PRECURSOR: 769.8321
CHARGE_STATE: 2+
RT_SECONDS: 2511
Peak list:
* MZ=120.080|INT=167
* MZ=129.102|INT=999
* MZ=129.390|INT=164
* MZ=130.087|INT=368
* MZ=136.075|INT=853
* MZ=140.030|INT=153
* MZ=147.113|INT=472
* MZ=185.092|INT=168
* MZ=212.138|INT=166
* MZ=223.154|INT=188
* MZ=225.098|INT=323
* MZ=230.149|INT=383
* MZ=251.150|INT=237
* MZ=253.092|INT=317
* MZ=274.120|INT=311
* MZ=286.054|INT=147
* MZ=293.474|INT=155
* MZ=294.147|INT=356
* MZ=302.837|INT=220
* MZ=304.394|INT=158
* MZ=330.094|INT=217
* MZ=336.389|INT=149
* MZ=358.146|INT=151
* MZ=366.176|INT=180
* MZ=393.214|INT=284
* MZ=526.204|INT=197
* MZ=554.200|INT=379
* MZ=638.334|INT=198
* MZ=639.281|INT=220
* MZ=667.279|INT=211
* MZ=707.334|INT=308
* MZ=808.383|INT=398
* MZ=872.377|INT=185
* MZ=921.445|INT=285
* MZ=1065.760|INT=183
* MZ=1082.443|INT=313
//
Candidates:
1) DWDHLTGQEYM[Oxidation]K [likely, 80%]
2) another sequence or form [long shot, 20%]
Neutral mass: 1537.650 Da
Assigned peaks: y1-H2O 129.102, y1-NH3 130.087, imm Y 136.075, y1 147.113, y2-CH4SO 230.149, a2 274.120, y2 294.147, DHL internal 366.176, y3-CH4SO 393.214, a4 526.204, b4 554.200, a5 639.281, b5 667.279, y6-CH4SO 707.334, y7-CH4SO 808.383, y7 872.377, b9 1082.443

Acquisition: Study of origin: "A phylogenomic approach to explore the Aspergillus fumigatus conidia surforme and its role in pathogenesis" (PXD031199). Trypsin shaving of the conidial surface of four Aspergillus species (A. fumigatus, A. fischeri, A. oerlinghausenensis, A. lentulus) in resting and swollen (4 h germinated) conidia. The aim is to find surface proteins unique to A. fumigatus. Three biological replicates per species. Sample details: material: conidial surface peptides (trypsin shaving); medium: potato dextrose agar. Cleaved with trypsin. Which instrument? Q Exactive HF.